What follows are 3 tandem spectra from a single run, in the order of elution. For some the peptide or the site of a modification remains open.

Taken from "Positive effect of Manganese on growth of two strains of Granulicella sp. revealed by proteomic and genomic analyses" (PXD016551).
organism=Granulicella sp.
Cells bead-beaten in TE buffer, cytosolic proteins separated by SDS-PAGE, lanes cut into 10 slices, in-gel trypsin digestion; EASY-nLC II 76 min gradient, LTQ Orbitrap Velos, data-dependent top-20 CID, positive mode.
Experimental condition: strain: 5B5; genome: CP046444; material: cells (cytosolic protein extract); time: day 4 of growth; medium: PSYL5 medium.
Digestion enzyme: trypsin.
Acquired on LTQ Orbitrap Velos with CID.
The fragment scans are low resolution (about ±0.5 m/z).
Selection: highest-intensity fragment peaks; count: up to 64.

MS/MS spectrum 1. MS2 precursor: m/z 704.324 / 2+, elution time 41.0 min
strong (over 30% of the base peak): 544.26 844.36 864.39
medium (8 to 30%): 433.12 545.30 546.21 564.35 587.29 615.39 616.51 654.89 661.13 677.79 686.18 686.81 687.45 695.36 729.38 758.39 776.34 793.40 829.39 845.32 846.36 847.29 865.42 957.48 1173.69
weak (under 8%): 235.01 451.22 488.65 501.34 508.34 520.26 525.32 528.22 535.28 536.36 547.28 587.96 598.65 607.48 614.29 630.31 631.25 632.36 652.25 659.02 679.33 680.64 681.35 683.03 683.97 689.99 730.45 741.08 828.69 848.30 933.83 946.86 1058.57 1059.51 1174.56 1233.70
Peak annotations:
  544.26 y4+
  615.39 y5+ +A
  729.38 y6+ +N
  844.36 y7+ +D
  957.48 y8+ +I
  1058.57 y9+ +T
  1173.69 y10+ +D
  587.29 y10++
  661.13 y11++ +F
  235.01 b2+ +SF
  451.22 b4+ +DT
  564.35 b5+ +I
  679.33 b6+ +D
  793.40 b7+ +N
  864.39 b8+ +A
  1233.70 b11+ +PEE[Methyl]
  433.12 b4-H2O+
  776.34 b7-NH3+
  847.29 b8-NH3+
  536.36 a5+
  695.36 prec-H2O++
  545.30 y4+ M+1
  616.51 y5+ M+1
  730.45 y6+ M+1
  845.32 y7+ M+1
  848.30 b8-NH3+ M+1
  865.42 b8+ M+1
  1174.56 y10+ M+1
Candidate sequences:
1. SFDTIDNAPEE[Methyl]R - 0.45
2. SFDTIDNAPE[Methyl]ER - 0.45
Localization is not certain.
Observed mass: 1406.633 Da

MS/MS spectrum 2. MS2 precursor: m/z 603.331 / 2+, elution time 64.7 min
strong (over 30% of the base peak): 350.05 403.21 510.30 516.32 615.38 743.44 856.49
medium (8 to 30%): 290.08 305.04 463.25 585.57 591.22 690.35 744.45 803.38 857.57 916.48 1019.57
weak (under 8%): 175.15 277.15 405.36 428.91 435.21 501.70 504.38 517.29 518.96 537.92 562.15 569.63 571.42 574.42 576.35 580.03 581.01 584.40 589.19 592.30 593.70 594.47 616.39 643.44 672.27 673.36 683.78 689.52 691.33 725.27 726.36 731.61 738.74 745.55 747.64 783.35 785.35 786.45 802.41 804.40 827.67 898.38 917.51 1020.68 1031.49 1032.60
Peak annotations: no assignments
Candidate sequences: not identified
Observed mass: 1204.647 Da

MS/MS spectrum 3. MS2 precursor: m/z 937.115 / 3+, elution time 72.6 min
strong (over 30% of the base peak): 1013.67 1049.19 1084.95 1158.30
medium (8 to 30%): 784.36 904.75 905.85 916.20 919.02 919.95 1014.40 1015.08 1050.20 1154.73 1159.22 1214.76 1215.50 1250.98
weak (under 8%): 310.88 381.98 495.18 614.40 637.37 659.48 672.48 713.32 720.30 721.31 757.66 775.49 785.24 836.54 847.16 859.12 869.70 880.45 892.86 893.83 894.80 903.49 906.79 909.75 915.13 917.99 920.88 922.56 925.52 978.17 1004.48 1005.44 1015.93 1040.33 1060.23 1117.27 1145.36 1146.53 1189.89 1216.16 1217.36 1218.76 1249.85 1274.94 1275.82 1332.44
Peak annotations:
  903.49 y9+
  859.12 y15++
  916.20 y16++ +D
  1013.67 y18++ +PP
  1049.19 y19++ +A
  1084.95 y20++ +A
  1158.30 y21++ +F
  1214.76 y22++ +L
  495.18 b4+
  713.32 b6+ +FA
  784.36 b7+ +A
  1014.40 y10-NH3+
Candidate sequences:
1. M[Oxidation]YALFAAPPDRDLDWQED[Methyl]GVAGVSR - 0.40
2. M[Oxidation]YALFAAPPDRDLDWQE[Methyl]DGVAGVSR - 0.30
3. M[Oxidation]YALFAAPPDRDLDWQEDGVAGVSR[Methyl] - 0.15
Localization is not certain.
Observed mass: 2808.323 Da